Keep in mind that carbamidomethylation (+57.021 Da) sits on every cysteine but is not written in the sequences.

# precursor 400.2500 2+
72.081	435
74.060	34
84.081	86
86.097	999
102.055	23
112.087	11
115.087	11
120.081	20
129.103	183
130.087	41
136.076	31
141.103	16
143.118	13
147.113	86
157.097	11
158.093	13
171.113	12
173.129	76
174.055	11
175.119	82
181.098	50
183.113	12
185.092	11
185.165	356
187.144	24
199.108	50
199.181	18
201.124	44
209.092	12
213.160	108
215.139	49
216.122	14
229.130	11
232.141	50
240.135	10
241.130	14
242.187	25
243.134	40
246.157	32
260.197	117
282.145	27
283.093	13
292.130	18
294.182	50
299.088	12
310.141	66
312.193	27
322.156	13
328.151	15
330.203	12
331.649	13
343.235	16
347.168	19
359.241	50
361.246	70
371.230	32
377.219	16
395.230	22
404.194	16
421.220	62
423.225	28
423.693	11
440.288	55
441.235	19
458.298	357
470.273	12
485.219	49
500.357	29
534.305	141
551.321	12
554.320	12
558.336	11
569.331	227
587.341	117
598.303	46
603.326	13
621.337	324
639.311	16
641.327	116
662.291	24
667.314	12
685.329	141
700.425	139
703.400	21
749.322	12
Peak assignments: 147.113: y1 +K, 361.246: y3 +IT, 458.298: y4 +P, 243.134: b2 +(ac)-VT, 129.103: y1-H2O, 130.087: y1-NH3, 343.235: y3-H2O, 440.288: y4-H2O, 215.139: a2, 294.182: int PIT-H2O, 312.193: int PIT, 72.081: immonium V, 74.060: immonium T, 84.081: immonium K-NH3, 86.097: immonium L/I
Peptide call: (ac)-VTVPITK - highly likely / (ac)-VTVPTIK - less likely
Modified residues: acetylation on the N-terminus
Precursor mass error: +0.4 ppm
Matched intensity: 44%
Cleavages seen: 4 of 6
Measured neutral mass: 798.485 Da
Order taken from the database: V1-T2, I5-T6

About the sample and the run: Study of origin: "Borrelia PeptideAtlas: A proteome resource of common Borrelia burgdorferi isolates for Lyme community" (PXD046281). The sample comes from Borreliella burgdorferi. Sample details: run type: fraction series; strain: B31-5A4; extract: total proteome, high pH reversed-phase fractionation; fraction: fraction 12.